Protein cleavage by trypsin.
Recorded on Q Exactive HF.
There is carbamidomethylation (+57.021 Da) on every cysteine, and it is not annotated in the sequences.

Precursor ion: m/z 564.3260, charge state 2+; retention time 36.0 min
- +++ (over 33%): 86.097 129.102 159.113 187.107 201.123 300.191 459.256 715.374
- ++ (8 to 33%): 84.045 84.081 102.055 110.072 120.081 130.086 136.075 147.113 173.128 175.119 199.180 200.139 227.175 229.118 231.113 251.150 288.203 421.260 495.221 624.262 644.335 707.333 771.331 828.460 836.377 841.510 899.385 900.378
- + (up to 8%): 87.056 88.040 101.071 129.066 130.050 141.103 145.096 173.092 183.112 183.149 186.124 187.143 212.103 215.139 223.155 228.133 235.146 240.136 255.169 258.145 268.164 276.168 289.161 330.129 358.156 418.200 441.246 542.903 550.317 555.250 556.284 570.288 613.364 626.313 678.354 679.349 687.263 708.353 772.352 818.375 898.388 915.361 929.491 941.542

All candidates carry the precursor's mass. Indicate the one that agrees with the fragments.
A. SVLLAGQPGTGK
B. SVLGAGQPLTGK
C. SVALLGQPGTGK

(A)
Ion matches (b and y): 8 for A, 5 for B and 6 for C.

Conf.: 0.99
Matched peaks: 147.113: y1 | 459.256: y5 | 644.335: y7 | 715.374: y8 | 828.460: y9 | 941.542: y10 | 187.107: b2 | 300.191: b3 | 129.102: y1-H2O | 130.086: y1-NH3 | 186.124: y2-H2O | 441.246: y5-H2O | 570.288: y6-NH3 | 159.113: a2 | 84.045: immonium Q-NH3 | 84.081: immonium K-NH3 | 86.097: immonium L/I | 101.071: immonium Q